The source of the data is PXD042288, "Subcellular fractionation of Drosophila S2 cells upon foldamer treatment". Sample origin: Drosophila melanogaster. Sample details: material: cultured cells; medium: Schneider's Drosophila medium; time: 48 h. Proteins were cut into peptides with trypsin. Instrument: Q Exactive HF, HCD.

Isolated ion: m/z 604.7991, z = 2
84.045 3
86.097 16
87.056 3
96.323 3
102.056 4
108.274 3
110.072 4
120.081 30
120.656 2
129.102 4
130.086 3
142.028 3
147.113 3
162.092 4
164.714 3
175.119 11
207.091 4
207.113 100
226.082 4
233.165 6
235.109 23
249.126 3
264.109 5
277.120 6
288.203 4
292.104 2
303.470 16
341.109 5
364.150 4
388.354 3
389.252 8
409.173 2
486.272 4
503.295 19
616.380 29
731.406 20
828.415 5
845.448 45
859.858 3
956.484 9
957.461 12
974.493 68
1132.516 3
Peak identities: 84.045 = E-H2O immonium; 86.097 = L/I immonium; 87.056 = N immonium; 102.056 = E immonium; 120.081 = F immonium; 175.119 = y1; 207.113 = a2; 235.109 = b2; 249.126 = internal FE-CO; 277.120 = internal FE; 288.203 = y2; 364.150 = b3; 389.252 = y3; 486.272 = y4-NH3; 503.295 = y4; 616.380 = y5; 731.406 = y6; 828.415 = y7-NH3; 845.448 = y7; 956.484 = y8-H2O; 957.461 = y8-NH3; 974.493 = y8
Peptide call: SFENDLNTLR (0.99)
Modifications: none; Molecular formula: C51H81N15O19; Precursor mass error: +0.3 ppm; Explained intensity: 83%; Bond coverage: 8 of 9; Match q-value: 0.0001; From protein: LD29322p (Dmel\CG8507, Q9VH64); Position in protein: 248-257; Organism: Drosophila melanogaster; Stretches of unproven order: S1-F2